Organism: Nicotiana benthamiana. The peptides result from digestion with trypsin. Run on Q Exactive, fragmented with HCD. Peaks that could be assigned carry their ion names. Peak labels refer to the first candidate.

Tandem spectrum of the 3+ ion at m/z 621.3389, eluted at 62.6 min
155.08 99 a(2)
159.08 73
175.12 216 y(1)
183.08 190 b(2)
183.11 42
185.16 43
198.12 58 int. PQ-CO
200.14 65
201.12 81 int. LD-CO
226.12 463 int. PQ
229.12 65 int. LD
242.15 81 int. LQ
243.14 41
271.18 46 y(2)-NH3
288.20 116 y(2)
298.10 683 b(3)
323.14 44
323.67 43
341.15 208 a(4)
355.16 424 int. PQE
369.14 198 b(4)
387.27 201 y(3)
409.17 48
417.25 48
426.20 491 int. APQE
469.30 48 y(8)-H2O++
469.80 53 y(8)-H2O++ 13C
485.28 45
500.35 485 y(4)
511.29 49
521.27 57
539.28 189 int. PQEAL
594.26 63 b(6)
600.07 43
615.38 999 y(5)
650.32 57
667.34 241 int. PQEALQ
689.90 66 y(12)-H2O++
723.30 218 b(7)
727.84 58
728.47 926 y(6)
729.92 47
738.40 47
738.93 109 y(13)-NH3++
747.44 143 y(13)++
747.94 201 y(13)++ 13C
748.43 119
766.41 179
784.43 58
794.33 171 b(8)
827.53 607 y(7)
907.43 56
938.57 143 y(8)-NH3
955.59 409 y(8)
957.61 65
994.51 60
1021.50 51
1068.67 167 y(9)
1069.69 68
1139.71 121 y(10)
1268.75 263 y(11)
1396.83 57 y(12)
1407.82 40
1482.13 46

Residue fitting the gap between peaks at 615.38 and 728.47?
Gap: 113.09 | Match: leucine or isoleucine (L/I) | Residue mass: 113.08

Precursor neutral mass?
1860.995 Da, which is the difference m/z − 1.00728 multiplied by 3.

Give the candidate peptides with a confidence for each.
- [Gln->pyro-Glu]-QADAPQEALQVLDIVLR (0.99)